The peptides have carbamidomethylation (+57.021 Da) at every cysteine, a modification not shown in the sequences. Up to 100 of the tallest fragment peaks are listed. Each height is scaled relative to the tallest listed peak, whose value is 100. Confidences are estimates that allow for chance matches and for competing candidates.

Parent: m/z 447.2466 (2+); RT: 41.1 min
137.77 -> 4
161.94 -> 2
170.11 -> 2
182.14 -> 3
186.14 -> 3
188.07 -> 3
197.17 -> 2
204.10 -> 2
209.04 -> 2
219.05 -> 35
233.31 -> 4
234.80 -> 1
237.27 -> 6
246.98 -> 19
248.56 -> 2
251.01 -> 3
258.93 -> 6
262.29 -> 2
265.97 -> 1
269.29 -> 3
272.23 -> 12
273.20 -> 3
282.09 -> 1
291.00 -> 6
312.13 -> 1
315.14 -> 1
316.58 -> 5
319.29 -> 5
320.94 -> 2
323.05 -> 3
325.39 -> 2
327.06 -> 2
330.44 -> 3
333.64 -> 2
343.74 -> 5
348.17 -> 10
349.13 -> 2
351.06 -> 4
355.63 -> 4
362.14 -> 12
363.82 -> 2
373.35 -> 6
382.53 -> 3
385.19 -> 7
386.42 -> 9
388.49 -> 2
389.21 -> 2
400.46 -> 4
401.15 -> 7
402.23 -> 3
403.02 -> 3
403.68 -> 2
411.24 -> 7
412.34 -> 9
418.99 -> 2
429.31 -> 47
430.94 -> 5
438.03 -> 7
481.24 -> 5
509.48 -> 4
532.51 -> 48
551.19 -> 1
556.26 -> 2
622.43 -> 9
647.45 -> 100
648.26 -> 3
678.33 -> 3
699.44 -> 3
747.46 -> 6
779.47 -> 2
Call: VFDFLPR - very likely, 85%
Modifications: none
Elemental formula: C44H64N10O10
Precursor error: -2.3 ppm
Matched intensity: 49%
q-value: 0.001
Organism: Anaerotignum neopropionicum
Measured neutral mass: 892.479 Da
Termini: one end was not made by the enzyme
Order not shown by the fragments: V1-F2, P6-R7
Identified fragments: a2 (219.05), b2 (246.98), y2 (272.23), b3 (362.14), y3 (385.19), b4 (509.48), y4 (532.51), b5 (622.43), y5 (647.45), y5 isotope (648.26)

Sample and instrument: The study covers Acetobacterium wieringae and Anaerotignum neopropionicum DSM 3847. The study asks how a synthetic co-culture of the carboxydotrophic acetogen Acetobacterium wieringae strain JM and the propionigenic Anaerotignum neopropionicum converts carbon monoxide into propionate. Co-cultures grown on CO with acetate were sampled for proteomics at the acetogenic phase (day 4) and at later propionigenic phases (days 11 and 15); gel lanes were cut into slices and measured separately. Experimental condition: strain: Acetobacterium wieringae strain JM + Anaerotignum neopropionicum DSM 3847; material: cell pellet; treatment: carbon monoxide with 20 mM acetate; medium: basal medium with 1 mM formate, 0.1 g/L yeast extract, 20 mM acetate, CO/N2/CO2 (50:30:20) headspace; time: day 15; extract: SDS lysate, in-gel trypsin digest; fraction: gel slice 3. The proteins had been digested by trypsin. Peptides were fragmented with CID and the spectra were recorded on LTQ Orbitrap. Expect fragment mass errors of up to 0.5 m/z.